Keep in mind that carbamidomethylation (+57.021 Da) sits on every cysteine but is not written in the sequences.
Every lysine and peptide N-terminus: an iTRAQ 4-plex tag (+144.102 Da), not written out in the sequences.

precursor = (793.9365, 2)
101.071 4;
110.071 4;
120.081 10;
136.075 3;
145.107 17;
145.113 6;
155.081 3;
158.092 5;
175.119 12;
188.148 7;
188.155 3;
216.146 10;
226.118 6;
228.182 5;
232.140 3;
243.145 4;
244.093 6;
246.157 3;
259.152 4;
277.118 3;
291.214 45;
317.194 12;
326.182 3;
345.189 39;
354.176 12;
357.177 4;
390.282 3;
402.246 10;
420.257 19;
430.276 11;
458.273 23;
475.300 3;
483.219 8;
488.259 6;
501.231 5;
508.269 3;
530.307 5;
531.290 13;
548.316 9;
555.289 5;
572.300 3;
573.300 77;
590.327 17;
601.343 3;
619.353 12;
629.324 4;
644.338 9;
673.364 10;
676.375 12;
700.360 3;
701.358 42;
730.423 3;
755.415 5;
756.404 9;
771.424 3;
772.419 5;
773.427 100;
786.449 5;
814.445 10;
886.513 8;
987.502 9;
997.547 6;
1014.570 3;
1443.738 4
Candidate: AELDQLPGAQEK 99%
Chemical formula: C63[13C]6H115N17[15N]2O23
Monoisotopic mass: 1585.8555 Da
Share of listed intensity explained: 76%
Backbone bonds with an ion: 11 of 11
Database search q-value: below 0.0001
Taxon: Mus musculus
Precursor neutral mass: 1585.858 Da
Fragment annotation: 773.427 -> y6 | 573.300 -> b4 | 291.214 -> y1 | 701.358 -> b5 | 345.189 -> b2 | 458.273 -> b3 | 420.257 -> y2 | 531.290 -> y3-NH3 | 619.353 -> y4 | 676.375 -> y5 | 354.176 -> PGAQ internal | 317.194 -> a2 | 430.276 -> a3 | 216.146 -> b1 | 814.445 -> b6 | 402.246 -> y2-H2O | 673.364 -> a5 | 548.316 -> y3 | 756.404 -> y6-NH3 | 886.513 -> y7 | 483.219 -> PGAQE internal | 244.093 -> DQ internal | 997.547 -> y8-NH3 | 226.118 -> PGA internal | 755.415 -> y6-H2O | 786.449 -> a6 | 530.307 -> y3-H2O | 555.289 -> b4-H2O | 101.071 -> Q immonium | 357.177 -> LDQ internal | 1014.570 -> y8 | 601.343 -> y4-H2O | 155.081 -> PG internal

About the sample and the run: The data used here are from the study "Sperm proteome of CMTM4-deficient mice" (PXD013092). The sample material stems from Mus musculus. Experimental condition: material: sperm; itraq mix: Cmtm4 knockout and wild type. Peptides were produced with trypsin as the protease. Acquisition was done on Q Exactive.